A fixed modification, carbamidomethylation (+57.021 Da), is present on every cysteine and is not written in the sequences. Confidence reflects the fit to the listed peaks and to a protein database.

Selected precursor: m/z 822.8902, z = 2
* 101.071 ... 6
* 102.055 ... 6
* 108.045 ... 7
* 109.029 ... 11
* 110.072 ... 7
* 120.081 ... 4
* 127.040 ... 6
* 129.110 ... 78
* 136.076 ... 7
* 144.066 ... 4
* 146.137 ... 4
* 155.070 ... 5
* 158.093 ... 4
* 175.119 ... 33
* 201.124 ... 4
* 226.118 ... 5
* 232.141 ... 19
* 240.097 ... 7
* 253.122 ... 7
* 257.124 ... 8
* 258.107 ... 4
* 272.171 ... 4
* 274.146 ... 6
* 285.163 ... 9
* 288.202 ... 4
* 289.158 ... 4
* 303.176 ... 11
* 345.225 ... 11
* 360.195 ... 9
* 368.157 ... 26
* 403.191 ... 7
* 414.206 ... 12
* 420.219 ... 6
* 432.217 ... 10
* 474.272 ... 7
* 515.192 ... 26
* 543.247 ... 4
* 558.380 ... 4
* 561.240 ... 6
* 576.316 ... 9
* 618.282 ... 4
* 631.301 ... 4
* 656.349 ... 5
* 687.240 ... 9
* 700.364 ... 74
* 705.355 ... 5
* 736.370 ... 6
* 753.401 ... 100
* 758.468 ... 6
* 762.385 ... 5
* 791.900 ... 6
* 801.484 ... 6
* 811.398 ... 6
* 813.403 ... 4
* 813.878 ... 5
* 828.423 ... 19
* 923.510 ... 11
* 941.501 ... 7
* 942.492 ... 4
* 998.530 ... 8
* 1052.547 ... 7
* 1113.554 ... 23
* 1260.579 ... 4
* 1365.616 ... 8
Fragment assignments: y1 at 175.12, y2 at 232.14, y3 at 345.23, y4 at 474.27, y6 at 700.36, y7 at 828.42, y8 at 941.50, y9 at 998.53, b3 at 258.11, y1-NH3 at 158.09, y7-NH3 at 811.40, b3-H2O at 240.10, b4-H2O at 368.16, b5-H2O at 515.19, b7-NH3 at 687.24, a1 at 102.06, precursor-H2O^2+ at 813.88, int(GAQ) at 257.12, Imm-Q at 101.07
Peptide: EGAQM(ox)NGIQPEEIGR
Conf.: very strong
Modifications: oxidation on M5; Chemical formula: C66H109N21O26S; Theoretical neutral mass: 1643.7573 Da; Precursor error: +5.2 ppm; Backbone bonds with an ion: 9 of 14; From protein: General vesicular transport factor p115 (USO1, O60763); Protein positions: 720-734; Residues whose order the peaks leave open: E1-A3, Q4-N6, P10-E11

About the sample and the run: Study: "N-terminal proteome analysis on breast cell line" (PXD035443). The analysed material came from Homo sapiens. Experimental condition: material: cells; extract: N-terminal peptide enrichment; fraction: high-pH reversed-phase fraction 04. Cleaved with trypsin. Acquisition: HCD on Q Exactive.